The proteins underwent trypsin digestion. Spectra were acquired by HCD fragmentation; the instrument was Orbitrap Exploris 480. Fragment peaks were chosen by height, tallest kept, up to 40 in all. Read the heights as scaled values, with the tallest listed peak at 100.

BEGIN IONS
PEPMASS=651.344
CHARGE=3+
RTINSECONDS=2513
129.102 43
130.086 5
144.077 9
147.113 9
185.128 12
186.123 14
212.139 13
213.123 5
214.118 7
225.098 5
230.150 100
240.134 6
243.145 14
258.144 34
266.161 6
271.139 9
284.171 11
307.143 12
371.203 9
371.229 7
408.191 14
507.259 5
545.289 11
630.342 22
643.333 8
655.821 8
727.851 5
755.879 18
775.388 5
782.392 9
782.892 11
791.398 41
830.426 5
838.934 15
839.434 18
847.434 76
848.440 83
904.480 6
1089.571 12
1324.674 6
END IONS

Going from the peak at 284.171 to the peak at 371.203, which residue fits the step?
Observed difference: 87.032. Matching residue: serine (S). Residue mass: 87.032.

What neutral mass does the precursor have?
1951.010 Da, obtained as 3 × (m/z − 1.00728).

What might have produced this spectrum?
* (+57.02)-SLLASLHTSRSAYHSHK (strong)

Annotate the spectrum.
mz,ion
129.102,y1-H2O
130.086,y1-NH3
147.113,y1
185.128,internal LA
225.098,internal HS
230.150,a2
240.134,b2-H2O
258.144,b2
266.161,y2-H2O
284.171,y2
371.203,y3
371.229,b3
655.821,y11++
755.879,y13++
782.892,b14-NH3++
838.934,y15-H2O++
839.434,y15-H2O++ 13C
904.480,y16++

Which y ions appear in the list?
y1, y2, y3, y11, y13 and y16.

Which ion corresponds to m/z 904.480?
The peak at m/z 904.480 comes from y16++, that is, the last 16 residues (LLASLHTSRSAYHSHK), charge 2+.

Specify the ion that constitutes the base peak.
Identity of m/z 230.150: a2 - the first 2 residues (SL), charge 1+, minus CO.